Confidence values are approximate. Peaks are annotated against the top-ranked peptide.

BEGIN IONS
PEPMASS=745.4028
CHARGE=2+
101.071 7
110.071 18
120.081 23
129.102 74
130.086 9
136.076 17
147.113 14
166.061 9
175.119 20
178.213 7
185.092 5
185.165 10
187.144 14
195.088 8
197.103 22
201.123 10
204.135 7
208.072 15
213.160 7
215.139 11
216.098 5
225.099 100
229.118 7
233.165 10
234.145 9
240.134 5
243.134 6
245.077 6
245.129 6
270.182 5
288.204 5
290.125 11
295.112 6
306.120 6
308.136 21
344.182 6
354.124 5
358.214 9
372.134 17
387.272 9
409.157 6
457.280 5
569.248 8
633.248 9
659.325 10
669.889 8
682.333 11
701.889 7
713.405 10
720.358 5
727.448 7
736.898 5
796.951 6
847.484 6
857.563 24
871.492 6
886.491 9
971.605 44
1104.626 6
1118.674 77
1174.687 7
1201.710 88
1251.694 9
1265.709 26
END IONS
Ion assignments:
ion	m/z
y1 +R	175.119
y2 +I	288.204
y3 +V	387.272
y7	857.563
y8 +N	971.605
y9 +F	1118.674
y10 +M[Oxidation]	1265.709
y11²⁺ +H	701.889
b2 +SH	225.099
b3 +M[Oxidation]	372.134
b5 +FN	633.248
y6-NH3	727.448
y10-CH4SO	1201.710
y11-CH4SO²⁺	669.889
b3-CH4SO	308.136
b3-H2O	354.124
b5-CH4SO	569.248
b6-CH4SO	682.333
b11-CH4SO	1251.694
a2	197.103
prec-CH4SO²⁺	713.405
prec-NH3²⁺	736.898
internal IV-CO	185.165
internal IV	213.160
internal PF	245.129
internal M[Oxidation]F	295.112
internal IPF	358.214
internal M[Oxidation]FN	409.157
internal PFIV	457.280
imm H	110.071
imm F	120.081
First choice: SHM[Oxidation]FNIPFIVIR
Assignment confidence: confident, 99%
Elemental formula: C70H108N18O16S | Matched intensity: 65% | Backbone bonds with an ion: 8 of 11 | Neutral mass: 1488.791 Da

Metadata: Taxonomy: Borreliella burgdorferi. Recorded for this sample: run type: fraction series; strain: B31-5A4; extract: total proteome, high pH reversed-phase fractionation; fraction: fraction 7.